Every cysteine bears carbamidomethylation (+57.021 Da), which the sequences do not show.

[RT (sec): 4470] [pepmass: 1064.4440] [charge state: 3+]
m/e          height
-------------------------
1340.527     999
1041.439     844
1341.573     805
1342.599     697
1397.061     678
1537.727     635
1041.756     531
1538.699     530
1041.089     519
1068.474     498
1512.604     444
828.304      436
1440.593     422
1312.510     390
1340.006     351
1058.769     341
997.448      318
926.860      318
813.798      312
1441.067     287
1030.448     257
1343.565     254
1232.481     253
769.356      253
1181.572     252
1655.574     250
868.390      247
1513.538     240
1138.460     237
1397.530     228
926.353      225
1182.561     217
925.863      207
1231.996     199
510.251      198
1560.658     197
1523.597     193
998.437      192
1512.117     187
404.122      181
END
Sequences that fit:
* APGSSLGCGEGCGPQGCPVCLAEETQAYEK with a sodium ion in place of a proton (+21.982 Da) (unlocalised) (tentative)
Peaks accounted for: y4 at 510.25 | y7 at 868.39 | y8 at 997.45 | y9 at 1068.47 | y10 at 1181.57 | y11 at 1341.57 | y13 at 1537.73 | y13(2+) at 769.36 | y24(2+) at 1340.01 | y28(2+) at 1512.12 | y29(2+) at 1560.66 | p-NH3(3+) at 1058.77

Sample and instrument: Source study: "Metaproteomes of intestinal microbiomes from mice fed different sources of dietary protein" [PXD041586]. Conditions of this sample: strain: C57BL/6J; material: feces; treatment: 20% casein protein diet. Protease: trypsin. Setup: Q Exactive HF, HCD.